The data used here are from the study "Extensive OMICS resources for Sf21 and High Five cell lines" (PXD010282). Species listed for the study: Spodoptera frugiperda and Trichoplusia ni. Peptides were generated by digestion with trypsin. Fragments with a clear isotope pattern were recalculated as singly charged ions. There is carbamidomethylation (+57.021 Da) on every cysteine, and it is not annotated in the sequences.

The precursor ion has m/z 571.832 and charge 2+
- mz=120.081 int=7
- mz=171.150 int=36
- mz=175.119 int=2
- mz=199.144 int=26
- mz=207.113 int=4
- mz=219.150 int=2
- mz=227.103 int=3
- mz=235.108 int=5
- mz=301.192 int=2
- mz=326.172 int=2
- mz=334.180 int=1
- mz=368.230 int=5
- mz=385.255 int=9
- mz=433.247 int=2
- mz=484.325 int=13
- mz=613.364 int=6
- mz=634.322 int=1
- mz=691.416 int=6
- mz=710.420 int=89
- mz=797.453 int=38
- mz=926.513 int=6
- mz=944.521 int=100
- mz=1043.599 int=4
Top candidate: VVFSPEVPIR
Reliability: 99%
Mods: none | Elemental formula: C54H87N13O14 | Calculated monoisotopic mass: 1141.6495 Da | Cleavages seen: 8 of 9 | Precursor neutral mass: 1141.649 Da | Residues whose order the peaks leave open: P8-I9
Assigned peaks:
F immonium	120.081
a2+	171.150
y1+	175.119
b2+	199.144
internal FS-CO	207.113
internal PE	227.103
internal FS	235.108
internal PEV	326.172
y3-NH3+	368.230
y3+	385.255
b4+	433.247
y4+	484.325
y5+	613.364
y6+	710.420
y7+	797.453
y8-H2O+	926.513
y8+	944.521
y9+	1043.599